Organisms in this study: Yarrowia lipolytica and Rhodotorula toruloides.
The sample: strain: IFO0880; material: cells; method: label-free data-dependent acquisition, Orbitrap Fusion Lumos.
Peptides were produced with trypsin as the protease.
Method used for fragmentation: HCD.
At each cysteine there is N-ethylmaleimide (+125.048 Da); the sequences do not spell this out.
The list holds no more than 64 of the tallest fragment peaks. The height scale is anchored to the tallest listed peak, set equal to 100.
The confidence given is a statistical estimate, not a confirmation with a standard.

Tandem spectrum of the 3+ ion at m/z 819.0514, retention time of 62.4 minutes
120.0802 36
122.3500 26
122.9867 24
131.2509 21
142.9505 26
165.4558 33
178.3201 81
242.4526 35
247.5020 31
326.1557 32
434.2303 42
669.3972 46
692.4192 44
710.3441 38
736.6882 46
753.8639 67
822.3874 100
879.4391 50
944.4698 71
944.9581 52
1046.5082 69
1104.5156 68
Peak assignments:
y(15)++	822.39
y(17)++	944.47
y(19)++	1046.51
y(14)++	753.86
b(17)-H2O++	944.96
y(4)	434.23
y(13)++	710.34
immonium F	120.08
Candidate peptides:
1. FTDGFMLHSGQPARDFVDSATR (confidence 0.90)
Mods: none
Chemical formula: C107H159N31O34S
Theoretical neutral mass: 2454.1386 Da
Error: -2.6 ppm
Share of listed intensity explained: 46%
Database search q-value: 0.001
Neutral mass: 2454.132 Da